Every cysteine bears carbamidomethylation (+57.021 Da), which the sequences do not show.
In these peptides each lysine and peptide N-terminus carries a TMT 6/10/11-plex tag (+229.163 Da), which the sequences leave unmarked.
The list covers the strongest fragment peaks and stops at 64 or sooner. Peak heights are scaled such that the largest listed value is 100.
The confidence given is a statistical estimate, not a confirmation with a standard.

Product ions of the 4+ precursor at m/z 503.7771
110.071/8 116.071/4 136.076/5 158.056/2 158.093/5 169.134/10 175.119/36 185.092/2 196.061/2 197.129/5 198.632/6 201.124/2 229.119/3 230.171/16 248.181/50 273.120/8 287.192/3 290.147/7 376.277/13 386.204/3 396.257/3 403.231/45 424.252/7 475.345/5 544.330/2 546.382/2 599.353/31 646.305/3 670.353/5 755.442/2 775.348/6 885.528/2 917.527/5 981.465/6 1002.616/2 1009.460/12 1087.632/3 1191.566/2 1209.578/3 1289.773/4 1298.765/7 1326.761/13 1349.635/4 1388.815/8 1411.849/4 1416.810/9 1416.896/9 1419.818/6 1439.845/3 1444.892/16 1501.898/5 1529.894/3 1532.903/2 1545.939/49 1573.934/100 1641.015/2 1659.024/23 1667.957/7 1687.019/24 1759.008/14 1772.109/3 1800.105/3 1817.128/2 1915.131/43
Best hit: WDDEPHISASVAVK (high)
PTMs: only the fixed ones
Formula: C85[13C]8H144N20[15N]2O27
Calculated mass: 2011.0780 Da
Mass error: +0.6 ppm
Taxon: Homo sapiens
Order not shown by the fragments: W1-D3, P5-H6, I7-S8, A9-V11
Peaks accounted for:
376.277	y1
475.345	y2
546.382	y3
646.305	b3
775.348	b4
1009.460	b6
1209.578	b8
1191.566	b8-H2O
1349.635	b10-H2O
981.465	a6
110.071	imm. H
230.171	intact tag

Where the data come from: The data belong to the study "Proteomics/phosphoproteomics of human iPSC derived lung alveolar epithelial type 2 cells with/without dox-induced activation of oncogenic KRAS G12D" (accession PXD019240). Sample organism: Homo sapiens. enzyme=trypsin. Data were collected on Q Exactive HF-X. The peak lists were processed by MaxQuant, which moves fragments of known charge to their 1+ m/z.